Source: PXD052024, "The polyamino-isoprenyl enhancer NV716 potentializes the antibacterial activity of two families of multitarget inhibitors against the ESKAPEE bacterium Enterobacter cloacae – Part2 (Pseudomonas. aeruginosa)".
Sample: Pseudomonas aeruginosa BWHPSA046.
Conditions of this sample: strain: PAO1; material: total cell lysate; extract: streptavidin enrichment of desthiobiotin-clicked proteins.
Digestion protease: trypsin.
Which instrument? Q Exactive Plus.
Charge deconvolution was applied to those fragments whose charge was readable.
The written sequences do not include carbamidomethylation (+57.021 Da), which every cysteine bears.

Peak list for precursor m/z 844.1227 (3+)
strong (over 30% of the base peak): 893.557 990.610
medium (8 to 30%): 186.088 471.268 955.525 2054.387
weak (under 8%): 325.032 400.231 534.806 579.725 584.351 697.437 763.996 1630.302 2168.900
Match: NAELTVLNVLDDDQPPVLIAPQR
Match confidence: fairly high
PTMs: none
Chemical formula: C111H184N30O37
Calculated mass: 2529.3439 Da
Precursor error: +0.9 ppm
Explained intensity: 74%
Cleavages seen: 7 of 22
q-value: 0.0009
Observed mass: 2529.346 Da
Stretches of unproven order: N1-A2, E3-Q14, P16-V17, P21-R23
Fragment assignments:
ion	m/z
y3	400.23
y4	471.27
y5	584.35
y6	697.44
y8	893.56
y9	990.61
b2	186.09